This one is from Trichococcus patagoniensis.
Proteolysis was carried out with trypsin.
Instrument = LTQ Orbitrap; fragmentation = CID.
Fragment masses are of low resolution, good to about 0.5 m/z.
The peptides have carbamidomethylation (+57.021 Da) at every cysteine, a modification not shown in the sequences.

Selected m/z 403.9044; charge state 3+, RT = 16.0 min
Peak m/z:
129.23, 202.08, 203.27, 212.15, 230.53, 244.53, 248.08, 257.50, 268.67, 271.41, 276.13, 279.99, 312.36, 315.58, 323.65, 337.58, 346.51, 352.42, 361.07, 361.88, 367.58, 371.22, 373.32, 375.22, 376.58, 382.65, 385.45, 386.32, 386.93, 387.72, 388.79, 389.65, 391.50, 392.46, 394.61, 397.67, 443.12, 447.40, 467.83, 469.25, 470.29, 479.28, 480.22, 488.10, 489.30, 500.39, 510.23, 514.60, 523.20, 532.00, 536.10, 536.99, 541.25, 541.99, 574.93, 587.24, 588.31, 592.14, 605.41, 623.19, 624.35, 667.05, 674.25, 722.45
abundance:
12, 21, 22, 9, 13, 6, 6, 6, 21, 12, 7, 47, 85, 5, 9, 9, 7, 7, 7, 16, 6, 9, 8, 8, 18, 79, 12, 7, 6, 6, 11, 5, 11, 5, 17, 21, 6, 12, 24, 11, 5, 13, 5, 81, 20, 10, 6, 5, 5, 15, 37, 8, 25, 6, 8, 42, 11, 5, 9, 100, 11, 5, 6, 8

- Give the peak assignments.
  * 479.28 = y4
* 536.10 = y5
* 268.67 = y5^2
* 623.19 = y6
* 361.88 = y7^2
* 467.83 = y9^2
* 276.13 = b2
* 488.10 = b4
* 244.53 = b4^2
* 587.24 = b5
* 674.25 = b6
* 337.58 = b6^2
* 248.08 = a2
* 361.07 = a3
* 312.36 = y6^2 or y9^3
* 532.00 = y10^2 or b10^2
* 480.22 = y4 13C
* 489.30 = b4 13C
* 536.99 = y5 13C
* 588.31 = b5 13C
* 624.35 = y6 13C

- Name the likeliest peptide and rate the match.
  #1 M(+15.99)KIVVSGFKGK: firm, 99%

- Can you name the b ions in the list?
  b2, b4, b5 and b6.

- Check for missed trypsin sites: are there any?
  Count: 2. Location: after K2 and K9.